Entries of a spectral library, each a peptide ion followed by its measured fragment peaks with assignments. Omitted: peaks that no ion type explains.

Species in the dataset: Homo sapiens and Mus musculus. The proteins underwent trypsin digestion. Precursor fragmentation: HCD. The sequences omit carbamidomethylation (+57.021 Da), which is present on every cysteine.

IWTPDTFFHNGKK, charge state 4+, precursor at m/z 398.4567
<peaks>
- 110.07	22 = Imm-H
- 120.08	100 = Imm-F
- 129.10	33 = y1-H2O+
- 130.09	22 = y1-NH3+
- 147.11	26 = y1+
- 159.09	30 = Imm-W
- 186.12	4 = internal GK
- 213.09	14 = internal PD
- 221.13	30 = internal TF-CO
- 249.12	5 = internal TF
- 252.11	8 = internal HN
- 257.14	4 = internal FH-CO
- 260.14	10 = internal WT-CO
- 272.18	15 = a2+
- 285.13	12 = internal FH
- 288.13	10 = internal WT
- 292.17	17 = y5++
- 296.12	5 = internal TPD-H2O
- 300.17	32 = b2+
- 314.13	13 = internal TPD
- 332.23	8 = y3+
- 357.19	6 = y6-NH3++
- 365.70	26 = y6++
- 401.22	26 = b3+
- 429.25	5 = y4-NH3+
- 432.20	4 = internal FFH
- 439.24	22 = y7++
- 446.27	20 = y4+
- 480.76	8 = y8-H2O++
- 489.76	15 = y8++
- 538.27	9 = y9-H2O++
- 547.27	6 = y9++
- 583.33	27 = y5+
- 586.80	19 = y10-H2O++
- 595.80	5 = y10++
- 637.32	4 = y11-H2O++
- 713.38	3 = y6-NH3+
- 730.40	28 = y6+
- 877.47	3 = y7+
- 1075.53	7 = y9-H2O+
</peaks>
Reliability: confident

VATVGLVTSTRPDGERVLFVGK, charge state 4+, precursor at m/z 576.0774
<peaks>
- 120.08	43 = Imm-F
- 129.10	53 = y1-H2O+
- 130.09	28 = y1-NH3+
- 143.12	64 = a2+
- 147.11	38 = y1+
- 171.11	50 = b2+
- 186.12	16 = y2-H2O+
- 204.14	15 = y2+
- 254.15	23 = b3-H2O+
- 258.14	20 = internal TVG
- 272.16	17 = b3+
- 329.18	13 = internal ATVG
- 502.80	23 = y9++
- 547.29	13 = b16+++
- 587.66	19 = y16+++
- 644.36	72 = y18+++
- 677.38	13 = y19+++
- 677.72	22 = y19+++ M+1
- 780.93	11 = y14++
- 822.45	13 = y15-H2O++
- 831.45	80 = y15++
- 880.99	45 = y16++
- 881.49	61 = y16++ M+1
- 937.53	11 = y17++
- 938.04	15 = y17++ M+1
- 966.04	100 = y18++
</peaks>
Reliability: confident

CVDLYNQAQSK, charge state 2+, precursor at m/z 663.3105
<peaks>
- 129.10	10 = y1-H2O+
- 130.09	4 = y1-NH3+
- 133.04	16 = a1+
- 136.08	9 = Imm-Y
- 147.11	8 = y1+
- 232.11	100 = a2+
- 234.14	12 = y2+
- 243.11	2 = internal NQ
- 260.11	22 = b2+
- 344.19	5 = y3-H2O+
- 345.18	2 = y3-NH3+
- 357.12	2 = b3-H2O+
- 362.20	6 = y3+
- 375.13	38 = b3+
- 406.17	2 = internal YNQ
- 433.24	10 = y4+
- 460.22	5 = a4+
- 488.22	4 = b4+
- 544.28	3 = y5-NH3+
- 654.31	4 = parent-H2O++
- 658.31	3 = y6-NH3+
- 675.34	22 = y6+
- 821.38	4 = y7-NH3+
- 838.41	39 = y7+
- 934.46	3 = y8-NH3+
- 951.49	17 = y8+
- 1048.50	4 = y9-H2O+
- 1049.48	6 = y9-NH3+
- 1066.51	74 = y9+
</peaks>
Reliability: confident